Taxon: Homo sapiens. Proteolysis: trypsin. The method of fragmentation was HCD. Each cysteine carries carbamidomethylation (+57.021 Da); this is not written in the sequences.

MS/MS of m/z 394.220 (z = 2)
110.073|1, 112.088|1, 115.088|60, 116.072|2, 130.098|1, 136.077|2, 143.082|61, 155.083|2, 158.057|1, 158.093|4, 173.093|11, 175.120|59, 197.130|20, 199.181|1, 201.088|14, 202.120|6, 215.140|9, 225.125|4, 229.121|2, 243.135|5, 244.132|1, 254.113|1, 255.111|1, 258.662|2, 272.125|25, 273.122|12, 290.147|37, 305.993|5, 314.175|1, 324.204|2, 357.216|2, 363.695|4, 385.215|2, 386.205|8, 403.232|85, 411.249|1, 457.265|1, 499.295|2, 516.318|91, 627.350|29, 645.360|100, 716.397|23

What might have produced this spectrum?
AAQ(deam)ILDR 99%

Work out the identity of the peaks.
175.12 (y1); 290.15 (y2); 403.23 (y3); 516.32 (y4); 258.66 (y4++); 645.36 (y5); 716.40 (y6); 143.08 (b2); 272.13 (b3); 385.22 (b4); 158.09 (y1-NH3); 273.12 (y2-NH3); 386.21 (y3-NH3); 499.30 (y4-NH3); 627.35 (y5-H2O); 314.18 (y5-H2O++); 254.11 (b3-H2O); 115.09 (a2); 244.13 (a3); 357.22 (a4); 173.09 (internal-AQ(deam)-CO); 201.09 (internal-AQ(deam)); 215.14 (internal-Q(deam)I-CO); 229.12 (internal-LD); 243.14 (internal-Q(deam)I); 112.09 (Imm-R-NH3)

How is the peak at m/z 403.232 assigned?
The signal at m/z 403.232 is annotated y3: the last 3 residues (LDR), charge 1+.

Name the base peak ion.
m/z 645.360 is labelled y5, which refers to the last 5 residues (QILDR), charge 1+.

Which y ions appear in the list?
y1, y2, y3, y4, y5 and y6.

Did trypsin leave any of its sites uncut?
No missed sites.